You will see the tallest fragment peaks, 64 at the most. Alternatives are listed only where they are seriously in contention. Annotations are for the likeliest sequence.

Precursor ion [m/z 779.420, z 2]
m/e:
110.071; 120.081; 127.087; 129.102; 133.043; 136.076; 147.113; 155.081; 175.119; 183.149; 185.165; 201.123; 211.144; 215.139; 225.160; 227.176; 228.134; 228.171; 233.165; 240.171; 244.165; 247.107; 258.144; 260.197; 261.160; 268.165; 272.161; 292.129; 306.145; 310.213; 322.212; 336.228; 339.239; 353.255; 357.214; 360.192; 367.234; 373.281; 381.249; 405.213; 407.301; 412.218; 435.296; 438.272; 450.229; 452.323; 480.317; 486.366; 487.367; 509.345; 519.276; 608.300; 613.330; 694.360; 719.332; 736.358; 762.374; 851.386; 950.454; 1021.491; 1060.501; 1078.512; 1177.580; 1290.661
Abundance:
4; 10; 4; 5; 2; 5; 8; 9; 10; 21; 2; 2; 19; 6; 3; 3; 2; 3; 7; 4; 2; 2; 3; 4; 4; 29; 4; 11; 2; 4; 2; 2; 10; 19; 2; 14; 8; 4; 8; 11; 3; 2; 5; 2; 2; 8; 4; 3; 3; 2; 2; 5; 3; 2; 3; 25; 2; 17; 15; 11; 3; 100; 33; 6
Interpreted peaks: 127.087 internal GP-CO, 155.081 internal GP, 175.119 y_1, 183.149 internal PL-CO, 211.144 internal PL, 228.134 internal VGA, 240.171 a_3, 268.165 b_3, 310.213 internal PLV, 353.255 a_4, 367.234 internal GPLV, 381.249 b_4, 438.272 internal PLVGA, 450.229 y_4, 452.323 a_5, 480.317 b_5, 608.300 y_6, 694.360 y_14^2, 719.332 y_7-NH3, 736.358 y_7, 851.386 y_8, 950.454 y_9, 1021.491 y_10, 1060.501 y_11-H2O, 1078.512 y_11, 1177.580 y_12, 1290.661 y_13
Call: LGPLVGAVDQGTSSTR, 0.99
Modified residues: none
Elemental formula: C65H112N20O24
Theoretical neutral mass: 1556.8158 Da
Intensity explained: 70%
Bond coverage: 11 of 15
Residues whose order the peaks leave open: L1-G2, G11-T12, S13-T15

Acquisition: Derived from Homo sapiens. Conditions of this sample: clinical group: histologically normal; time: adult; material: lung; extract: basic reversed-phase peptide fractionation; method: basic reversed-phase fractionation, LTQ Orbitrap Velos; fraction: 15. Precursors were fragmented using HCD.